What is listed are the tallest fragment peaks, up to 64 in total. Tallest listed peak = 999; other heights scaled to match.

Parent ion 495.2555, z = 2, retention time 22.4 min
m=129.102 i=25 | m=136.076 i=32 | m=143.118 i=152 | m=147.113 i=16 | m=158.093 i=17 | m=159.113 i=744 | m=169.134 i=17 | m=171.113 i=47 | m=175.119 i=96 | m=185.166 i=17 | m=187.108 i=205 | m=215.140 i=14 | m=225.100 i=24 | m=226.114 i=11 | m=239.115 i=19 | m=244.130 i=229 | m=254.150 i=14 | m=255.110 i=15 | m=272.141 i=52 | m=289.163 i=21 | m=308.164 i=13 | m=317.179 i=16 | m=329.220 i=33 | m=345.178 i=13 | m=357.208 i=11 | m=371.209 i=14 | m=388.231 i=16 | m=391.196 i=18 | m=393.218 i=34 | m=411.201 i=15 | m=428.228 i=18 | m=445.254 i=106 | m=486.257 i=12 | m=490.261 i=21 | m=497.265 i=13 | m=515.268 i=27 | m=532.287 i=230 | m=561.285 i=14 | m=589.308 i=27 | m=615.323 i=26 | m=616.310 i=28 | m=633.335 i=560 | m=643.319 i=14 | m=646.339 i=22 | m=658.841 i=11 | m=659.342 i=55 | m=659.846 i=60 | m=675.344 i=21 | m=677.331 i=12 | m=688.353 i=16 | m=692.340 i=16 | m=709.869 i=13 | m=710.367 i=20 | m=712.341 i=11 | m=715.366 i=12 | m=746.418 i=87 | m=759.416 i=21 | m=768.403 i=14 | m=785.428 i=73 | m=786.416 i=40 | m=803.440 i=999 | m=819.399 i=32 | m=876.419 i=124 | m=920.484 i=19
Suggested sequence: IGGSGQVSER - fairly high
Elemental formula: C39H68N14O16
Theoretical neutral mass: 988.4938 Da
Precursor mass error: +2.7 ppm
Matched intensity: 11%
From protein: Amine oxidase [flavin-containing] B (Maob, Q8BW75)
Protein's organism: Mus musculus
Observed mass: 988.496 Da
Peptide ends: one end was not made by the enzyme
Order not shown by the fragments: G3-S4, G5-Q6, S8-E9
What each peak is: 175.119 -> y1; 391.196 -> y3; 490.261 -> y4; 675.344 -> y6; 819.399 -> y8; 876.419 -> y9; 171.113 -> b2; 158.093 -> y1-NH3; 143.118 -> a2

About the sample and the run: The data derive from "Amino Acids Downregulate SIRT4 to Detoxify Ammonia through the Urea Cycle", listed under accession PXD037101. Organism of origin: Mus musculus. Experimental condition: material: liver; extract: carbamyl-lysine peptide immunoenrichment. Proteins were cut into peptides with trypsin. How were the spectra acquired? On Orbitrap Fusion Lumos, using HCD.